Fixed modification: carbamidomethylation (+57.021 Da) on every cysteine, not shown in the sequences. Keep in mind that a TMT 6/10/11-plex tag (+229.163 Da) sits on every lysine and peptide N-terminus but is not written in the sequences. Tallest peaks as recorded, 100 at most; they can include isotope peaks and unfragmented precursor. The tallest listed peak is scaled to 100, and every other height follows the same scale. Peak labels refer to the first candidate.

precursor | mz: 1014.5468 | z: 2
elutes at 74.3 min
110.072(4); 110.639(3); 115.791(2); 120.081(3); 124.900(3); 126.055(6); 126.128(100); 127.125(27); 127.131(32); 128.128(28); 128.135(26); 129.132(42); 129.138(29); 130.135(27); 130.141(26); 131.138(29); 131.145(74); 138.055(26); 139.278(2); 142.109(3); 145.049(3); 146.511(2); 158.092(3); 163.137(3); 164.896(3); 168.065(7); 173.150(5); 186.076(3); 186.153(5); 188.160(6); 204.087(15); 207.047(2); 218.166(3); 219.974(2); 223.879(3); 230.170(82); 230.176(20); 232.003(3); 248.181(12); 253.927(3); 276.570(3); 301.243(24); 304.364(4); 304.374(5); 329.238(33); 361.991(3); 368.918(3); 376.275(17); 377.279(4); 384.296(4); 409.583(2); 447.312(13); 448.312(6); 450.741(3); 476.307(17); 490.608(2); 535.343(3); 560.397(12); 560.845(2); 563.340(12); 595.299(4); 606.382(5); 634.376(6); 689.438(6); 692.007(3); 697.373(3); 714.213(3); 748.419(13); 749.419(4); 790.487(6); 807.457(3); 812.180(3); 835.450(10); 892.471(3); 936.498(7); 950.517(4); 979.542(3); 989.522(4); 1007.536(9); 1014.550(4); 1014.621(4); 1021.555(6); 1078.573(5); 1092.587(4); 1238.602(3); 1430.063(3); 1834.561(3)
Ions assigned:
120.081,imm F
126.128,reporter ion
127.125,reporter ion
127.131,reporter ion
128.128,reporter ion
128.135,reporter ion
129.132,reporter ion
129.138,reporter ion
130.135,reporter ion
130.141,reporter ion
131.138,reporter ion
131.145,reporter ion
230.170,tag ion
301.243,a1
329.238,b1
376.275,y1
377.279,y1 M+1
447.312,y2
448.312,y2 M+1
476.307,b2
535.343,a3
560.397,y3
563.340,b3
606.382,a4
634.376,b4
689.438,y4
748.419,b5
749.419,b5 M+1
790.487,y5
807.457,a6
835.450,b6
936.498,b7
950.517,y6
979.542,a8
989.522,b8-H2O
1007.536,b8
1014.550,precursor 2+
1021.555,y7
1078.573,b9
1092.587,y8
1238.602,b10
Interpretation: VFSANSTAACTELAK
Confidence: near certain
Modifications: only the fixed ones; Error: +1.3 ppm; Cleavages seen: 14 of 14; Taxon: Homo sapiens; Measured neutral mass: 2027.079 Da; Residues the ladder does not order: none

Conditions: Sample source (organism): Homo sapiens. Recorded for this sample: run type: fraction series; material: cells; fraction: 5. The sample was digested using trypsin. The instrument was Q Exactive HF, and the fragmentation method was HCD.